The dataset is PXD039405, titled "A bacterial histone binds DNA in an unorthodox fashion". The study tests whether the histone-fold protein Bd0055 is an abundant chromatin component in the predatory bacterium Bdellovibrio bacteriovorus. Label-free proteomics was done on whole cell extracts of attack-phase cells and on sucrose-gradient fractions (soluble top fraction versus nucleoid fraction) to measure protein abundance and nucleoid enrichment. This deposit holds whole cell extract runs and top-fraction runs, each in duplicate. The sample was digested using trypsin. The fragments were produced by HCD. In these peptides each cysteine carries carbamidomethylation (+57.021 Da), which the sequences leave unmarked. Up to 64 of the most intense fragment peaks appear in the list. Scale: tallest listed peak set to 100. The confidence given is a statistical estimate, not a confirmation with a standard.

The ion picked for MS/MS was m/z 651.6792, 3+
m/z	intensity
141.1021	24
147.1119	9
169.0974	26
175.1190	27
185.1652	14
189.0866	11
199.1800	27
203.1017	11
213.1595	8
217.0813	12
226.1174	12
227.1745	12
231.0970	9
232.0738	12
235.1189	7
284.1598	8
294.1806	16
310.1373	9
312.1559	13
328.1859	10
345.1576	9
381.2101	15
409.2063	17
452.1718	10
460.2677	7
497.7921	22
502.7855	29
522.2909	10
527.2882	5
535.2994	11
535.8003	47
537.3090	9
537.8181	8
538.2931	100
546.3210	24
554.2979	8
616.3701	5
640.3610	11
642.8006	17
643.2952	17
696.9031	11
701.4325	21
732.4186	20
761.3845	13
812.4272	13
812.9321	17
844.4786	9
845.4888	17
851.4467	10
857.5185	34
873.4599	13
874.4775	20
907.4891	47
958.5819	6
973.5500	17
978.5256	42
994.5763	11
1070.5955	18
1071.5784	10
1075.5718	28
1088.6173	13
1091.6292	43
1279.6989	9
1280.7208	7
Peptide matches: {"DTICAISTPHGVGGISVIR": "very strong, 99%"}
Molecular formula: C83H141N25O27S
Calculated monoisotopic mass: 1952.0149 Da
Explained intensity: 29%
From protein: tRNA modification GTPase MnmE (mnmE, Q6MGL5)
Position in protein: 12-30
Organism: Bdellovibrio bacteriovorus
Observed mass: 1952.016 Da
Order not fixed by the main ion series: D1-T2, S7-T8, G11-V12, G13-I18
Fragment ions: 175.1190 is y1; 701.4325 is y7; 857.5185 is y9; 994.5763 is y10; 497.7921 is y10++; 1091.6292 is y11; 546.3210 is y11++; 1279.6989 is y13; 640.3610 is y13++; 696.9031 is y14++; 732.4186 is y15++; 812.4272 is y16++; 217.0813 is b2; 537.3090 is y11-H2O++; 312.1559 is b3-H2O; 189.0866 is a2; 345.1576 is ICA internal; 812.9321 is y16++ 13C